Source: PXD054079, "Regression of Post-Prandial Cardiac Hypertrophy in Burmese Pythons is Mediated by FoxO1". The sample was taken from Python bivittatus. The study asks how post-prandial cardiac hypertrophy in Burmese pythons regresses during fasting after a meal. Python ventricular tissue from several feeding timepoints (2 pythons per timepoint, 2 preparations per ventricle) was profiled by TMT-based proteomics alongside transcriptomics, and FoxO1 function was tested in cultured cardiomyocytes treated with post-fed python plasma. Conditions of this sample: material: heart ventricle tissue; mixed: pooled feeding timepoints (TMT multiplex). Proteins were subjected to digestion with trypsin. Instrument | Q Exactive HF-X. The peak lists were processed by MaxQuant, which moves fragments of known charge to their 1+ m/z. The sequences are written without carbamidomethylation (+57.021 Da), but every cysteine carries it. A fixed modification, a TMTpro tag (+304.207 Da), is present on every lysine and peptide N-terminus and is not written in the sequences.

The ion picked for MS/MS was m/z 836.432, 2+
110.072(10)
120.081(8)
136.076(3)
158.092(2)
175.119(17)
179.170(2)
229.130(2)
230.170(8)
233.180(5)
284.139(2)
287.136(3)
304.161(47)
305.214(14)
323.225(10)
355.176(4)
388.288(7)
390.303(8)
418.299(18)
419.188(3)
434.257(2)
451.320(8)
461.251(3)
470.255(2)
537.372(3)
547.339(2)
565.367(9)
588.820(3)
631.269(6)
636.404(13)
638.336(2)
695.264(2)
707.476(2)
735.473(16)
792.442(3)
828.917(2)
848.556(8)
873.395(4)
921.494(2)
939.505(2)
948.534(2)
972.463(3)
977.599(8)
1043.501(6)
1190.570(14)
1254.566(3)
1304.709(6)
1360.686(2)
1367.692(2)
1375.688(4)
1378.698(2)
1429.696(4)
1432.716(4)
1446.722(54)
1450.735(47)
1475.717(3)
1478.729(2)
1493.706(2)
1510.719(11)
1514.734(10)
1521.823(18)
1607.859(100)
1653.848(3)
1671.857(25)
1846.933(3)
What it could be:
* LFAVLEM[+15.9949]EDER (prob. 99%)
Elemental formula: C67[13C]7H119N15[15N]2O24S
Calculated mass: 1670.8510 Da
Explained intensity: 41%
From protein: Protein unc-45 homolog A (UNC45A, A0A9F5IU78)
Residues: 100-110
Organism: Python bivittatus
Marked peaks:
F immonium 120.081
y1-NH3 158.092
y1 175.119
y2-NH3 287.136
y2 304.161
whole tag 305.214
a1 390.303
b1 418.299
y3 419.188
a2 537.372
b2 565.367
y5-CH4SO 631.269
b3 636.404
y5 695.264
a4 707.476
b4 735.473
b5 848.556
y7-CH4SO 873.395
y8-CH4SO 972.463
b6 977.599
y9-CH4SO 1043.501
y10-CH4SO 1190.570
y10 1254.566
b9-CH4SO 1304.709
precursor 1671.857